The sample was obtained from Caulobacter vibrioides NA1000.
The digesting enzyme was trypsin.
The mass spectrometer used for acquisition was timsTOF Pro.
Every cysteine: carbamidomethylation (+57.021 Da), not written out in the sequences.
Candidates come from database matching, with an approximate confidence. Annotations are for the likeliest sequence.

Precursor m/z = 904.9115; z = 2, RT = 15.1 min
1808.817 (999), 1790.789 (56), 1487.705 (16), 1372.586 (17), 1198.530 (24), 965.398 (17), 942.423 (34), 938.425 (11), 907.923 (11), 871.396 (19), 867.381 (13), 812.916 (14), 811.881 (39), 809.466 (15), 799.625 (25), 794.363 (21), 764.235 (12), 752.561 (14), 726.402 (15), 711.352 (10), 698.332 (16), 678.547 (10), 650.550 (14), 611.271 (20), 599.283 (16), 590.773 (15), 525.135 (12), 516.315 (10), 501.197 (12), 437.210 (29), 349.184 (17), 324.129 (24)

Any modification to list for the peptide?
No, none to report.

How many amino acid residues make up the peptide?
17 amino acid residues.

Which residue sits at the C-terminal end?
Arginine, i.e. R.

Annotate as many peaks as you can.
| m/z | ion |
|---|---|
| 349.184 | y3 +SSR |
| 599.283 | y5 +SY |
| 871.396 | y8 +SGQ |
| 942.423 | y9 +A |
| 1198.530 | y11 +QQ |
| 1372.586 | y13 +SS |
| 811.881 | y15²⁺ +HL |
| 324.129 | b3 +DAH |
| 437.210 | b4 +L |
| 611.271 | b6 +SS |
| 867.381 | b8 +QQ |
| 938.425 | b9 +A |
| 590.773 | y11-H2O²⁺ |

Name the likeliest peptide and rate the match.
DAHLSSQQASGQSYSSR
Chance of being right: 0.99

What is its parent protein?
Keratin, type I cytoskeletal 16 (KRT16, P08779, Homo sapiens), residues 425 to 441.

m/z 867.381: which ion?
m/z 867.381: b8, the first 8 residues (DAHLSSQQ), charge 1+.

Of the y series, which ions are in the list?
y3, y5, y8, y9, y11, y13 and y15.

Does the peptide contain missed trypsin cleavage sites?
None present.